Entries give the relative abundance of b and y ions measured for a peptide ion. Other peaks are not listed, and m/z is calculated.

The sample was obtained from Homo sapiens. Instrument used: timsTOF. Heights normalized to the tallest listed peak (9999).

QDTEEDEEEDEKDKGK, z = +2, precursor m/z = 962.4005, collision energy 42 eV
345.1405 = 9491 = b3 | 575.3511 = 9999 = y5 | 704.3937 = 5444 = y6 | 718.2526 = 7216 = b6 | 819.4207 = 6581 = y7
1592.5718 = 5190 = b13

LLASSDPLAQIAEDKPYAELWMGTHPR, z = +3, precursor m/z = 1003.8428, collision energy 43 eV
385.2445 = 2832 = b4 | 472.2766 = 4338 = b5 | 567.2997 = 542 = y5 | 587.3035 = 9999 = b6 | 684.3563 = 1326 = b7
698.3403 = 5663 = y6 | 776.9145 = 5541 = b15++ | 850.9143 = 4577 = y14++ | 868.4775 = 3554 = b9 | 884.4196 = 2289 = y7
915.4356 = 5483 = y15++ | 950.9542 = 8012 = y16++ | 996.5360 = 542 = b10 | 997.5037 = 1084 = y8 | 1007.4962 = 5302 = y17++
1071.5255 = 3916 = y18++ | 1107.0441 = 3613 = y19++ | 1126.5463 = 1988 = y9 | 1197.5834 = 2048 = y10 | 1212.1124 = 5180 = y21++
1269.6260 = 3313 = y22++ | 1356.6580 = 5239 = y24++ | 1392.1765 = 7592 = y25++

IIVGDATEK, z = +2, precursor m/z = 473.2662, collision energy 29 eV
276.1554 = 4299 = y2 | 377.2031 = 5800 = y3 | 448.2402 = 3471 = y4 | 563.2672 = 2073 = y5 | 620.2886 = 4560 = y6
719.3570 = 9999 = y7 | 832.4411 = 2641 = y8

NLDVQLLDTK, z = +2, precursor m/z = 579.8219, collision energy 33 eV
228.1343 = 2110 = b2 | 248.1605 = 2160 = y2 | 343.1612 = 2210 = b3 | 363.1874 = 9999 = y3 | 442.2296 = 3969 = b4
476.2715 = 1959 = y4 | 570.2882 = 2763 = b5 | 589.3555 = 2964 = y5 | 683.3723 = 2763 = b6 | 717.4141 = 6630 = y6
816.4825 = 4272 = y7 | 931.5095 = 2462 = y8 | 1044.5935 = 3969 = y9

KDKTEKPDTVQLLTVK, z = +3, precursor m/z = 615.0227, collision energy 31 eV
244.1292 = 4084 = b2 | 347.2289 = 3049 = y3 | 365.7083 = 4328 = b6++ | 372.2242 = 2439 = b3 | 460.3130 = 4389 = y4
471.7482 = 4755 = b8++ | 522.2720 = 7924 = b9++ | 557.3293 = 4328 = y10++ | 573.3970 = 5424 = y5 | 602.3144 = 3171 = b5
621.3768 = 7197 = y11++ | 635.8355 = 3962 = b11++ | 692.3776 = 5122 = b12++ | 701.4556 = 5912 = y6 | 730.4094 = 3110 = b6
748.9196 = 2012 = b13++ | 799.4434 = 9999 = b14++ | 800.4694 = 7011 = y14++ | 800.5240 = 2256 = y7 | 827.4622 = 3415 = b7
848.9776 = 4633 = b15++ | 857.9829 = 6952 = y15++ | 901.5717 = 7499 = y8 | 942.4891 = 1402 = b8 | 1016.5986 = 1219 = y9
1113.6514 = 1280 = y10